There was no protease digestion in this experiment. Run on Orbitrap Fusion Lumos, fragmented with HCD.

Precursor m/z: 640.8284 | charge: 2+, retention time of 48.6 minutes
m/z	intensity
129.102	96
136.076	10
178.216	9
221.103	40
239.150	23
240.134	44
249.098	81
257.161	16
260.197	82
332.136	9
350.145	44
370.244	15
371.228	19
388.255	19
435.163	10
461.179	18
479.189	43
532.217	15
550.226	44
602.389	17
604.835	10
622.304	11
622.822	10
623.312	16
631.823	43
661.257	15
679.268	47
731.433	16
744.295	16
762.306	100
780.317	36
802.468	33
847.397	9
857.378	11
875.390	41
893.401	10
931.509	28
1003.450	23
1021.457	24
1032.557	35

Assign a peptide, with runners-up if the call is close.
[-17.0265]-QHTEAETIQKL (0.99)

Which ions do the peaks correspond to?
221.10 = a2 | 249.10 = b2 | 257.16 = internal QK | 260.20 = y2 | 332.14 = b3-H2O | 350.15 = b3 | 370.24 = y3-H2O | 371.23 = y3-NH3 | 388.26 = y3 | 461.18 = b4-H2O | 479.19 = b4 | 532.22 = b5-H2O | 550.23 = b5 | 602.39 = y5 | 631.82 = p-H2O^2+ | 661.26 = b6-H2O | 679.27 = b6 | 731.43 = y6 | 762.31 = b7-H2O | 780.32 = b7 | 802.47 = y7 | 875.39 = b8-H2O | 893.40 = b8 | 931.51 = y8 | 1003.45 = b9-H2O | 1021.46 = b9 | 1032.56 = y9